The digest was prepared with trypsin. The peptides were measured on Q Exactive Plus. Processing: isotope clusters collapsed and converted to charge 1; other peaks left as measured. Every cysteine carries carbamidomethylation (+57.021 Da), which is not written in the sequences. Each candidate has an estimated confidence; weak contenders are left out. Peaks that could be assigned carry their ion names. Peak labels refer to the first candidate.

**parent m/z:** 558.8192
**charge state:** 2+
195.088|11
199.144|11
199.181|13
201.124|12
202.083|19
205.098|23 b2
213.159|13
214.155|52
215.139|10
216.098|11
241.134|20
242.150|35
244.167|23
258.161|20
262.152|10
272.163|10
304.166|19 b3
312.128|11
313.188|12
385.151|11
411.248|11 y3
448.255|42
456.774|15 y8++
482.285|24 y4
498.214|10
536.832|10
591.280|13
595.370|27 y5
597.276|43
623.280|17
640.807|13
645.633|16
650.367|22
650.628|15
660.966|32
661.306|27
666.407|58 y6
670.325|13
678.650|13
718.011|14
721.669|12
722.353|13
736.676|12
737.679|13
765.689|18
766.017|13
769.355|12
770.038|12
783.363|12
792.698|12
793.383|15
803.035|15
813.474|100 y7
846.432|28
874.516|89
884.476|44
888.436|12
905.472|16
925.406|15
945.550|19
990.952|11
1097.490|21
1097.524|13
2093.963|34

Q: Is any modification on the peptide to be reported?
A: No modifications to list.

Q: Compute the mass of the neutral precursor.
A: Result 1115.624 Da; calc: (m/z − 1.00728) × 2.

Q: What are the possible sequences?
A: GFVFAIAHVR
Estimated confidence: very strong

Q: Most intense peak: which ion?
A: You are looking at y7 at m/z 813.474, which corresponds to the last 7 residues (FAIAHVR), charge 1+.

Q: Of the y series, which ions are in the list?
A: y3, y4, y5, y6, y7 and y8.

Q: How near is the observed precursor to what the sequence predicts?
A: The computed m/z is 558.8193; the error is therefore -0.1 ppm.